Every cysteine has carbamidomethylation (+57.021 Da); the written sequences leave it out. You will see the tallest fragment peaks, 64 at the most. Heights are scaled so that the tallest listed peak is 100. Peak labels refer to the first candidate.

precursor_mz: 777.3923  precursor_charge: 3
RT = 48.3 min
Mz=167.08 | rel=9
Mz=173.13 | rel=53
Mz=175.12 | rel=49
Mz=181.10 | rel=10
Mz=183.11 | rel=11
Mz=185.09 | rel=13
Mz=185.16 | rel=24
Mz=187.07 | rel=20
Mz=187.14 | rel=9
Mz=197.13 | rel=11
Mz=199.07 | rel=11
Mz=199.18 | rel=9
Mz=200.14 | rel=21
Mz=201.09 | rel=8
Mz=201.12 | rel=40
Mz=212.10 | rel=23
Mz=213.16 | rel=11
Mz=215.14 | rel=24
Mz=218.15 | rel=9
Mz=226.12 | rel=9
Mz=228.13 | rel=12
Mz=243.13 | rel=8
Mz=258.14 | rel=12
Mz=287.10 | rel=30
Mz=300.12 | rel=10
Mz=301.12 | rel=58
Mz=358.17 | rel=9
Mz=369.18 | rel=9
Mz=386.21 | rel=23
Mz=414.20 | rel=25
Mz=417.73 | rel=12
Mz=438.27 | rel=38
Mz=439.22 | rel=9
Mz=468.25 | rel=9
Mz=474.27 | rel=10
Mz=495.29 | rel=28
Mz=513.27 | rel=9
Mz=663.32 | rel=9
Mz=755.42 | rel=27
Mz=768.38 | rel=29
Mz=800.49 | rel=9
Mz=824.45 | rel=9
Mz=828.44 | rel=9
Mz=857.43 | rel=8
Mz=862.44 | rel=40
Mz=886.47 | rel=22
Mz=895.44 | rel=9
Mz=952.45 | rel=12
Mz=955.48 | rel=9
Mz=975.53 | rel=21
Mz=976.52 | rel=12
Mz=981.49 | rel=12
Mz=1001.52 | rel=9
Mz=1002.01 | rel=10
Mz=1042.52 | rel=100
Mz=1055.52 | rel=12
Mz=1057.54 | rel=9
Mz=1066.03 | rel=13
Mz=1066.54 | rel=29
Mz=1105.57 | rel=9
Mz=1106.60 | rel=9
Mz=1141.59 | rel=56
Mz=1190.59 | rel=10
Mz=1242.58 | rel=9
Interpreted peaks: y3 439.22 | y6 768.38 | y8 981.49 | y10 1242.58 | b7 862.44 | b8 975.53 | y2-H2O 258.14
Peptide: KRVEDAYILTCNVSLEYEK
Match confidence: 90%
Could also be: none close
Elemental formula: C102H164N26O34S | Theoretical neutral mass: 2329.1624 Da | Precursor error: -3.1 ppm | Share of listed intensity explained: 11% | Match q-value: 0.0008 | Protein: T-complex protein 1 subunit zeta (CCT6A, P40227) | Protein positions: 223-241 | Observed mass: 2329.155 Da | Order not shown by the fragments: K1-Y7, T10-C11, N12-V13, S14-E16, Y17-K19

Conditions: The sample was taken from Homo sapiens. Conditions of this sample: strain: UM-UC-3; material: cultured cells; genotype: HDAC5 overexpression (lentiviral); health: urothelial carcinoma; medium: DMEM GlutaMAX with 10% fetal calf serum. Proteolytic enzyme: trypsin. The instrument was Q Exactive, and the fragmentation method was HCD.